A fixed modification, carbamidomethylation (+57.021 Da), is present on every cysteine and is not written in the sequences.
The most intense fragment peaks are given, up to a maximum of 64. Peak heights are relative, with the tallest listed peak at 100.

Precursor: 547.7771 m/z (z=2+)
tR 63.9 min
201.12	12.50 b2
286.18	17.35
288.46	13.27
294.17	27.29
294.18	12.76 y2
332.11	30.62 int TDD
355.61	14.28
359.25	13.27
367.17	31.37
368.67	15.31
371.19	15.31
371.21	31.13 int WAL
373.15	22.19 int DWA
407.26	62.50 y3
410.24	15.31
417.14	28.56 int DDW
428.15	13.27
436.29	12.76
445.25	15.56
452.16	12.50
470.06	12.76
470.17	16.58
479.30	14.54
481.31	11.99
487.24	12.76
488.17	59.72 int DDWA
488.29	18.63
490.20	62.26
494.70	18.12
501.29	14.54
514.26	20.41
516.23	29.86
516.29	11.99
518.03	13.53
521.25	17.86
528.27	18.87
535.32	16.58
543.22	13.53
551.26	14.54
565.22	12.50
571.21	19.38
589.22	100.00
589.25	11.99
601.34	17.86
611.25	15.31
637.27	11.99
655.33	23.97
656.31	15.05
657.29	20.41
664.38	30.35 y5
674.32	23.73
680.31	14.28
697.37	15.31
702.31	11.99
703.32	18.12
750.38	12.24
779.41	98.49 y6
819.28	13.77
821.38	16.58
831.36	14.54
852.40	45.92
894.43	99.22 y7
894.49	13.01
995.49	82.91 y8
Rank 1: VTDDWALFK (confidence 0.99)
Molecular formula: C52H75N11O15
Calculated mass: 1093.5444 Da
Backbone bonds with an ion: 6 of 8
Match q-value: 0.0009
Precursor neutral mass: 1093.540 Da
Residues the ladder does not order: W5-A6, F8-K9

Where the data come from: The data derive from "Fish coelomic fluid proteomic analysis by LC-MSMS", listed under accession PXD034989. Protease for the digest: trypsin. The instrument was timsTOF Pro.